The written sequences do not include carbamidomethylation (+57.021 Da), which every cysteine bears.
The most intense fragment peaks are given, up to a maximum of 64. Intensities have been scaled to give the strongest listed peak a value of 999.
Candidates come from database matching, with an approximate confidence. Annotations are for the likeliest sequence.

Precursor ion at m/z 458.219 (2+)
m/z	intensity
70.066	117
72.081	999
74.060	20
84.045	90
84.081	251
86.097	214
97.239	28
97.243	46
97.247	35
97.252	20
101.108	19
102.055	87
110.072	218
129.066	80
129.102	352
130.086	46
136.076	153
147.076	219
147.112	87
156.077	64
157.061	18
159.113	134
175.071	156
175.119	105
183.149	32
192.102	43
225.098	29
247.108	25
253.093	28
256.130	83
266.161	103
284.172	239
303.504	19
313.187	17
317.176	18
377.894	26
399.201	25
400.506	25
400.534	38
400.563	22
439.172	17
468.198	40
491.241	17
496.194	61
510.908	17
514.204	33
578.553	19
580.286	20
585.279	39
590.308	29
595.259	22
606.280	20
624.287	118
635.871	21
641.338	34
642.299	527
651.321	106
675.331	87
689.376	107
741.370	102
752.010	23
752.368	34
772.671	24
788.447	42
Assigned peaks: 147.11: y1; 284.17: y2; 399.20: y3; 585.28: y4; 642.30: y5; 741.37: y6; 175.07: b2; 129.10: y1-H2O; 130.09: y1-NH3; 266.16: y2-H2O; 624.29: y5-H2O; 157.06: b2-H2O; 256.13: b3-H2O; 147.08: a2; 225.10: DH-CO internal; 253.09: DH internal; 439.17: WDH internal; 496.19: GWDH internal; 72.08: Imm-V; 84.08: Imm-K-NH3; 101.11: Imm-K; 110.07: Imm-H
Candidates, best first:
  SSVGWDHK [99%]
Formula: C40H58N12O13
Monoisotopic mass: 914.4246 Da
Explained intensity: 63%
Cleavages seen: 6 of 7
Protein: Putative cortactin (A0A3Q0KVC0)
Location: 121-128
Observed mass: 914.423 Da

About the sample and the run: Sample from Schistosoma mansoni. Experimental condition: material: esophageal fragment; time: adult, 45 days after mouse infection. Enzyme used for proteolysis: trypsin.